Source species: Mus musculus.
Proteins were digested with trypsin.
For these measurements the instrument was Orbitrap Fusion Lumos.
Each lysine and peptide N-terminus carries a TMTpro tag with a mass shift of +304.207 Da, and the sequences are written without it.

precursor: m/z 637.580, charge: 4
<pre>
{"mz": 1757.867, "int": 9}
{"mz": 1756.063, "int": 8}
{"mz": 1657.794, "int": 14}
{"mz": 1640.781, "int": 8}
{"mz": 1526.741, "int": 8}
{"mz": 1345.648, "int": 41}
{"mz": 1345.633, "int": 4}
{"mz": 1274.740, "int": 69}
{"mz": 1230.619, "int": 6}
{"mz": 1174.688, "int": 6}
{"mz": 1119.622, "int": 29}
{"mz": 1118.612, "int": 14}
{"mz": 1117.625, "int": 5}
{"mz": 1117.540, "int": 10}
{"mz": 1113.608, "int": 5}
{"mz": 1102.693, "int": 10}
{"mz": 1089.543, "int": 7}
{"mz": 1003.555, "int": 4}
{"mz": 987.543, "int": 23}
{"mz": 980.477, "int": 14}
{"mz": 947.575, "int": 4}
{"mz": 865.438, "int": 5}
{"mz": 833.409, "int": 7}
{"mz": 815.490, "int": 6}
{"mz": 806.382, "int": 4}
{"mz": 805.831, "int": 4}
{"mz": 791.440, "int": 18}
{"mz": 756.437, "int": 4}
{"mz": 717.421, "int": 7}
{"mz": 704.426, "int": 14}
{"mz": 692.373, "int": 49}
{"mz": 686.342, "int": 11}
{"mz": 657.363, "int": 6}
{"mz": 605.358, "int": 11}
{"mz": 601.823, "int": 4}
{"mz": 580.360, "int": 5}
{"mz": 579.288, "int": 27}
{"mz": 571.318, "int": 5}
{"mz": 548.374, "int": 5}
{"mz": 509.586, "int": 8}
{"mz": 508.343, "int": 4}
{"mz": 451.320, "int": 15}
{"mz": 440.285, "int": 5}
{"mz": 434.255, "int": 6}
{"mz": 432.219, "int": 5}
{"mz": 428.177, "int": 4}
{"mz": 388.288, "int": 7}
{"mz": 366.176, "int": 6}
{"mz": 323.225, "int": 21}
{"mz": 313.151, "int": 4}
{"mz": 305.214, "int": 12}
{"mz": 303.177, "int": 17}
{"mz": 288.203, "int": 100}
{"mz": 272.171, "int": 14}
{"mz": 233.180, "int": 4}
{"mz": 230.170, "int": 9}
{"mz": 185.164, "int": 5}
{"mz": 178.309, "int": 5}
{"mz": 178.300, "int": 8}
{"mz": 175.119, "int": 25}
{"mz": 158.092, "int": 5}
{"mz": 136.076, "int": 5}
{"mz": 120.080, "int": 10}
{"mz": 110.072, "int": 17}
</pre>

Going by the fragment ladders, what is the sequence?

The 4+ precursor at m/z 637.580 corresponds to a neutral mass of 2546.291 Da.

The y-ion series, read from the C-terminus, with a start of 19.018 (water plus a proton):
y1 175.119: +156.101 = R
y2 303.177: +128.058 = Q
y3 432.219: +129.042 = E
y4 579.288: +147.069 = F
y5 692.373: +113.085 = L/I
y6 791.440: +99.067 = V
Delta (MH+ - last y): 1755.86 = an unresolved gap

The b series is read from the N-terminus and starts from a proton (1.007):
b1 434.255: +433.248 = E with the terminal +304.21
b2 571.318: +137.063 = H
b3 686.342: +115.024 = D
b4 833.409: +147.067 = F
b5 980.477: +147.068 = F
b6 1117.540: +137.063 = H
b7 1230.619: +113.079 = L/I
b8 1345.648: +115.029 = D
b 1657.794: +312.146 = an unresolved gap

Across the two ladders, b 1657.794 to the complement of y 791.440: 99.07 = V

That gives EHDFFHLD[312.146 Da]VVLFEQR; these steps do not settle the rest. I and L are not distinguished.

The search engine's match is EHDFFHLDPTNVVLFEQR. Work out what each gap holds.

312.146 Da is PTN, whose residues add up to 312.143.
Its calculated mass is 2546.288 Da, and the precursor gives 2546.291.

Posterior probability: 99%
Assignments:
  110.072 immonium H
  120.080 immonium F
  158.092 y1-NH3
  175.119 y1
  303.177 y2
  305.214 whole tag
  313.151 internal-PTN
  366.176 internal-HLD
  428.177 internal-DPTN
  432.219 y3
  434.255 b1
  571.318 b2
  579.288 y4
  686.342 b3
  692.373 y5
  791.440 y6
  833.409 b4
  980.477 b5
  1089.543 a6
  1117.540 b6
  1230.619 b7
  1345.648 b8
  1657.794 b11